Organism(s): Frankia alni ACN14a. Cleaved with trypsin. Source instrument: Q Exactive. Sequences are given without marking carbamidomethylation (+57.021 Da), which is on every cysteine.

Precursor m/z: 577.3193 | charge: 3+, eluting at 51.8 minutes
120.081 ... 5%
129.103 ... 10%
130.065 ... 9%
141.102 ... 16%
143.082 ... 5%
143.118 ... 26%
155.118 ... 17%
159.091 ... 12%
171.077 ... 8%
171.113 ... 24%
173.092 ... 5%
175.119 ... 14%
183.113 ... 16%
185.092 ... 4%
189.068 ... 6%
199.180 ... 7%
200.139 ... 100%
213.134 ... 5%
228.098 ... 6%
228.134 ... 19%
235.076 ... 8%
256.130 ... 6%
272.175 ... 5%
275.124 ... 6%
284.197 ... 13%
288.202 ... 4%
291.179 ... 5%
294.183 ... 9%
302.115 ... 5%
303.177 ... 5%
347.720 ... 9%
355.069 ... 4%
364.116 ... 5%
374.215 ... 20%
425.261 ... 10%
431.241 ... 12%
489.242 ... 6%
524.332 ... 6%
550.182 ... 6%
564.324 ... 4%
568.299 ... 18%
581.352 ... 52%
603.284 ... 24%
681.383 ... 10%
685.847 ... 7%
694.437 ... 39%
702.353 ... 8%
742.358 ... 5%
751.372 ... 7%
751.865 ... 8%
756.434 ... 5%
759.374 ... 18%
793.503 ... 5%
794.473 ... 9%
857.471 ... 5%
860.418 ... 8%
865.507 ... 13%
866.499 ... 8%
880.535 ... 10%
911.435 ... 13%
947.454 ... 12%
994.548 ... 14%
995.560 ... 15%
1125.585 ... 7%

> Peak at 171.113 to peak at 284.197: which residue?
The separation is 113.084, consistent with leucine or isoleucine (L/I) at residue mass 113.084.

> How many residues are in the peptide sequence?
Residues: 18.

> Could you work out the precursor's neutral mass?
In daltons, 1728.936, from (m/z − 1.00728) × 3.

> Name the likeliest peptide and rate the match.
AVLLTTALSTGVNDAGAR - almost certain, 99%

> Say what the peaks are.
143.118 = a(2) | 171.113 = b(2) | 603.284 = y(6) | 374.215 = y(4) | 759.374 = y(8) | 175.119 = y(1) | 284.197 = b(3) | 947.454 = y(10) | 702.353 = y(7) | 860.418 = y(9) | 489.242 = y(5) | 303.177 = y(3)
Likely interfering peptide: M(ox)SEADWDSVIGVHLR/3 at m/z 577.61, with 235.076 = b(2) | 288.202 = y(2) | 364.116 = b(3) | 425.261 = y(3) | 524.332 = y(4) | 550.182 = b(5) | 581.352 = y(5) | 694.437 = y(6) | 793.503 = y(7) | 880.535 = y(8) | 995.560 = y(9)